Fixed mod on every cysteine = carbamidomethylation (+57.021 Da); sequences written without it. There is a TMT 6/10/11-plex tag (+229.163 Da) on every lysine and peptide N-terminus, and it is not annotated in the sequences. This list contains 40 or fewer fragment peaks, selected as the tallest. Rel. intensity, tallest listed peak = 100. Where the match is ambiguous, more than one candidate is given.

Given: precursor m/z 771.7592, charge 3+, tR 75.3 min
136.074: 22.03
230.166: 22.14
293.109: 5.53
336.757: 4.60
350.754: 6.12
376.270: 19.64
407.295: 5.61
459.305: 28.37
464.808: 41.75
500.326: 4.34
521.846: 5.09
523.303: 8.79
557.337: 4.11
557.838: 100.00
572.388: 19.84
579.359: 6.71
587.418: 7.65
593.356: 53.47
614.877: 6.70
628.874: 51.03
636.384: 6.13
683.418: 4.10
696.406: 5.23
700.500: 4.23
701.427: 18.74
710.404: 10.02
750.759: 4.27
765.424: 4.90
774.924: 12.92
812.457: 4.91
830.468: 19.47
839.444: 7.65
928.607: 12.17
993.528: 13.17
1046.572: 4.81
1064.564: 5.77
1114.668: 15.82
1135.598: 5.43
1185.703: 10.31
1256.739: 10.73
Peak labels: 376.270 is y1, 523.303 is y2, 636.384 is y3, 765.424 is y4, 587.418 is b1, 700.500 is b2, 350.754 is b2++, 407.295 is b3++, 928.607 is b4, 464.808 is b4++, 500.326 is b5++, 1114.668 is b6, 557.838 is b6++, 1185.703 is b7, 593.356 is b7++, 1256.739 is b8, 628.874 is b8++, 710.404 is b9++, 774.924 is b10++, 839.444 is b11++, 459.305 is y2-CH4SO, 572.388 is y3-CH4SO, 701.427 is y4-CH4SO, 830.468 is y5-CH4SO, 993.528 is y6-CH4SO, 1064.564 is y7-CH4SO, 1135.598 is y8-CH4SO, 293.109 is internal-YE, 136.074 is Y immonium, 230.166 is cleaved tag
Shortlist:
  KLLDADAAYEELM(ox)K (very high, 99%)
Error: -15.1 ppm; Matched intensity: 92%; Taxon: Mus musculus; Order not shown by the fragments: none

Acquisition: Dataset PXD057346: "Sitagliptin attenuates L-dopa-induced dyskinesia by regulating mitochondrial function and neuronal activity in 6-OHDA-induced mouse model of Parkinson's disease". Sample: Mus musculus. Experimental condition: run type: fraction series; material: striatum; mixed conditions: vehicle + L-dopa and sitagliptin + L-dopa; fraction: fraction 03. Proteins were digested with trypsin. Acquisition: HCD on Orbitrap Exploris 240.